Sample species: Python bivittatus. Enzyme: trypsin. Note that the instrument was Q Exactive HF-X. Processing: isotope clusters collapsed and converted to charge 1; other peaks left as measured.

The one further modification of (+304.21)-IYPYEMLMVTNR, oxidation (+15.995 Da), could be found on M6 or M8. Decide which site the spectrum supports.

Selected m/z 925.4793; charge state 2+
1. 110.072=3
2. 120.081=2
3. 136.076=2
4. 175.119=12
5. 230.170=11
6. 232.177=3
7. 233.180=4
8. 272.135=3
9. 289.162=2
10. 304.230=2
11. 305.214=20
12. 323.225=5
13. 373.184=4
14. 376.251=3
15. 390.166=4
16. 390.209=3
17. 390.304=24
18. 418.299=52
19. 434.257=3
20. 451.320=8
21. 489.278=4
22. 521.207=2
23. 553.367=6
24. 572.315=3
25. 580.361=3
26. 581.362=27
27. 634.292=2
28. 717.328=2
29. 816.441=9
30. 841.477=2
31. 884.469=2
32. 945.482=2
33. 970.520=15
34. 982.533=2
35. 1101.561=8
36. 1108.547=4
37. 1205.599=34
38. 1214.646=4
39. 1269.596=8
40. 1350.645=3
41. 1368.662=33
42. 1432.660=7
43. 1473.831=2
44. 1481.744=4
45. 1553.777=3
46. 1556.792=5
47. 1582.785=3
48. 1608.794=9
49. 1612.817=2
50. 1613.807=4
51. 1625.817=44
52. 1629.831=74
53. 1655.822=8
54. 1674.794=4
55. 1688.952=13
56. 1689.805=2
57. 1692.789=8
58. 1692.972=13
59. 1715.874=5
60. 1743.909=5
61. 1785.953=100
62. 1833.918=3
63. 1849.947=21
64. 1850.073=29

The modification is assigned to M8: (+304.21)-IYPYEMLM(+15.99)VTNR. Take b6 at 1101.561 and b7 at 1214.646: this evidence fits M8 and not M6.

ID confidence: secure
Ions assigned:
136.076 → imm Y
175.119 → y1
272.135 → y2-NH3
289.162 → y2
305.214 → tag ion
373.184 → y3-NH3
390.166 → PYE internal
390.209 → y3
390.304 → a1
418.299 → b1
489.278 → y4
521.207 → PYEM internal
553.367 → a2
572.315 → y5-CH4SO
581.362 → b2
634.292 → PYEML internal
816.441 → y7-CH4SO
841.477 → b4
945.482 → y8-CH4SO
970.520 → b5
1101.561 → b6
1108.547 → y9-CH4SO
1205.599 → y10-CH4SO
1214.646 → b7
1269.596 → y10
1368.662 → y11-CH4SO
1432.660 → y11
1849.947 → parent